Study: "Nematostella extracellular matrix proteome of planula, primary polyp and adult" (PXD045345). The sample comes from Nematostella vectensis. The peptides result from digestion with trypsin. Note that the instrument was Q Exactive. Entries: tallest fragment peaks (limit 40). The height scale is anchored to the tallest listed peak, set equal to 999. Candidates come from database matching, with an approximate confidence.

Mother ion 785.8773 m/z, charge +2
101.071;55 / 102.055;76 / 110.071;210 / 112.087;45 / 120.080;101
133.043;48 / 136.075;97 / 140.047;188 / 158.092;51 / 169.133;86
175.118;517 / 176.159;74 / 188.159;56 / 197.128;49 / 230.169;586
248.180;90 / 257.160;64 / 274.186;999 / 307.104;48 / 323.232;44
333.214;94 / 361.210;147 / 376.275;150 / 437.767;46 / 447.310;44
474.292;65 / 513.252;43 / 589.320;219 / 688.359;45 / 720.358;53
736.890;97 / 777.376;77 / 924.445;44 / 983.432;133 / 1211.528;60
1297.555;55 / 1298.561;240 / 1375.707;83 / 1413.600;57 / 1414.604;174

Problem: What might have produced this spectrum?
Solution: (tmt)-MIDMGFEEDVR
How sure: high, 99%

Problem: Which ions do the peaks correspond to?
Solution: 175.118: y1 +R; 274.186: y2 +V; 361.210: b1 +(tmt)-M; 474.292: b2 +I; 589.320: b3 +D; 720.358: b4 +M; 777.376: b5 +G; 924.445: b6 +F; 1297.555: b9 +EED; 158.092: y1-NH3; 257.160: y2-NH3; 333.214: a1; 102.055: Imm-E; 112.087: Imm-R-NH3; 120.080: Imm-F; 230.169: cleaved tag

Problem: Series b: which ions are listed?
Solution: b1, b2, b3, b4, b5, b6 and b9.